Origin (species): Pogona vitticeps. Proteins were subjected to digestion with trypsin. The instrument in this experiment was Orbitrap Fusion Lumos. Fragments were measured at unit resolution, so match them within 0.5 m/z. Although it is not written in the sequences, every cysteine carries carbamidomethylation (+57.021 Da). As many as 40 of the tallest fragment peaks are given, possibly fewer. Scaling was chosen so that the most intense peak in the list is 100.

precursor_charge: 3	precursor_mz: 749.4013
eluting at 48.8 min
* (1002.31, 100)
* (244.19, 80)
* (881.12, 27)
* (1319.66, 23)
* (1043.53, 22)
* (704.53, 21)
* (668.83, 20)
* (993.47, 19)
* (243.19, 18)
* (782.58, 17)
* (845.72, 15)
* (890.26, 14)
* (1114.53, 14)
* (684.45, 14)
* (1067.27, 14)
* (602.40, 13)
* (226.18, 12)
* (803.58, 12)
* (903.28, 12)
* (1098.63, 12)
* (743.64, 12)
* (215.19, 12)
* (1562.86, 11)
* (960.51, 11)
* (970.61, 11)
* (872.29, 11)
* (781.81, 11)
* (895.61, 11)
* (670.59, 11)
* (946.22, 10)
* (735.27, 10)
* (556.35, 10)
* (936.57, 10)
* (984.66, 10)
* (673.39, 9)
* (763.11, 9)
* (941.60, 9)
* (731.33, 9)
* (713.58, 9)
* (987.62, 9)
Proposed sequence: IEAQNKPFDAKNSVFVVDPK
Certainty: confident, 99%
Calculated monoisotopic mass: 2245.1743 Da; Precursor mass error: +3.5 ppm
Peak annotations:
* (1002.31, 100) b18++
* (244.19, 80) y2
* (881.12, 27) none
* (1319.66, 23) none
* (1043.53, 22) b9
* (704.53, 21) y6
* (668.83, 20) y18+++ or b18+++
* (993.47, 19) none
* (243.19, 18) b2
* (782.58, 17) none
* (845.72, 15) b15++
* (890.26, 14) none
* (1114.53, 14) b10
* (684.45, 14) b6
* (1067.27, 14) y19++
* (602.40, 13) y11++ or y16+++
* (226.18, 12) y2-H2O
* (803.58, 12) y7
* (903.28, 12) y16++
* (1098.63, 12) none
* (743.64, 12) prec-H2O+++
* (215.19, 12) a2
* (1562.86, 11) y14
* (960.51, 11) none
* (970.61, 11) none
* (872.29, 11) none
* (781.81, 11) y14++
* (895.61, 11) none
* (670.59, 11) none
* (946.22, 10) none
* (735.27, 10) none
* (556.35, 10) b5
* (936.57, 10) none
* (984.66, 10) none
* (673.39, 9) none
* (763.11, 9) b14-H2O++
* (941.60, 9) none
* (731.33, 9) none
* (713.58, 9) b13-H2O++
* (987.62, 9) y9-NH3